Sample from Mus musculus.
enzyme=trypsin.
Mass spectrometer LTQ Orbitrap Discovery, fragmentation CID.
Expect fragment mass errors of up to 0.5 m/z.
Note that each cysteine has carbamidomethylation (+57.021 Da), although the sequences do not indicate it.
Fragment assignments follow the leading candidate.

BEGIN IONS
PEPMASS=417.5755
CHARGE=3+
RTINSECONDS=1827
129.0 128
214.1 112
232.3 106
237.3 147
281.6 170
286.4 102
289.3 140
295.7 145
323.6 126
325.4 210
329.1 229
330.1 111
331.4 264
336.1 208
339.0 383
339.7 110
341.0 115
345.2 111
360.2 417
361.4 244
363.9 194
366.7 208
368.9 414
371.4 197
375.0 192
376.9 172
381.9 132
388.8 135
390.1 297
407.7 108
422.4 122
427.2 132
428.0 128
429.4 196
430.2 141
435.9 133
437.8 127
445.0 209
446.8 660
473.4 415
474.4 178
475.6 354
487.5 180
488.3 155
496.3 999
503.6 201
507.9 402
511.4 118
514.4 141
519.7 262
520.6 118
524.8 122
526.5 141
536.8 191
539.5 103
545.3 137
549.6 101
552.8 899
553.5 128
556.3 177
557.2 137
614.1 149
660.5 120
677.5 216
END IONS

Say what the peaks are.
y3 (360.2), y4 (473.4), y6 (677.5), y6++ (339.0), y9++ (496.3), b10++ (552.8), y4 13C (474.4)

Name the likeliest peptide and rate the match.
QMVSKGFLGRK
Confidence: 0.99

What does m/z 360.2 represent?
At m/z 360.2 the ion is y3, which denotes the last 3 residues (GRK), charge 1+.

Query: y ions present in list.
y3, y4, y6 and y9.

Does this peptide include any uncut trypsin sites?
2 left uncut: after K5 and R10.